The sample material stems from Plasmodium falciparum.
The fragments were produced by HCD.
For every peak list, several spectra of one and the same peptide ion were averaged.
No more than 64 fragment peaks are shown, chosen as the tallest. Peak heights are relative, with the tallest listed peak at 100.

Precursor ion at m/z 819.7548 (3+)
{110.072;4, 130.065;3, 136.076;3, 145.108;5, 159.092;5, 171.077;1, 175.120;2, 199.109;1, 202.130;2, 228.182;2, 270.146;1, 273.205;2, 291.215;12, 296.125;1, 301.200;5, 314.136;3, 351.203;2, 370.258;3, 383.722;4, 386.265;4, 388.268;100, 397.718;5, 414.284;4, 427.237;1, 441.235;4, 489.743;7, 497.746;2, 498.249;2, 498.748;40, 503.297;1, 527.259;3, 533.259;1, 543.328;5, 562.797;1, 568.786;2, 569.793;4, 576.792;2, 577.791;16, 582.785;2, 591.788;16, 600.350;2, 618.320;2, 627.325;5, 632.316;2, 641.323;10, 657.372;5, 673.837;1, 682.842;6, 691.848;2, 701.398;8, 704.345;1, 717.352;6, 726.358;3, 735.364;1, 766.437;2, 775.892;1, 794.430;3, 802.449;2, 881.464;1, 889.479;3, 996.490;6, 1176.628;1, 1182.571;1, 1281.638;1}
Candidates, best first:
#1 (+144.10)-GVLEGGHSDWVTSVSTPTDPK(+144.10) (firm, 99%)
Chemical formula: C102[13C]6H169N27[15N]2O36
Monoisotopic mass: 2456.2427 Da
Matched intensity: 81%
Backbone bonds with an ion: 19 of 20
Fragment ions: 110.072 [imm(H)], 145.108 [intact tag], 159.092 [imm(W)], 199.109 [TP internal], 202.130 [b1], 273.205 [a2], 291.215 [y1], 296.125 [PTD-H2O internal], 301.200 [b2], 314.136 [PTD internal], 351.203 [y5++], 370.258 [y2-H2O], 388.268 [y2], 397.718 [b7++], 414.284 [b3], 441.235 [b8++], 489.743 [b9-H2O++], 498.748 [b9++], 503.297 [y3], 543.328 [b4], 582.785 [b10-H2O++], 591.788 [b10++], 600.350 [b5], 632.316 [b11-H2O++], 641.323 [b11++], 657.372 [b6], 682.842 [b12-H2O++], 691.848 [b12++], 701.398 [y5], 726.358 [b13-H2O++], 735.364 [b13++], 766.437 [a7], 775.892 [b14-H2O++], 794.430 [b7], 802.449 [y6], 881.464 [b8], 889.479 [y7], 996.490 [b9], 1176.628 [y10], 1182.571 [b10], 1281.638 [b11]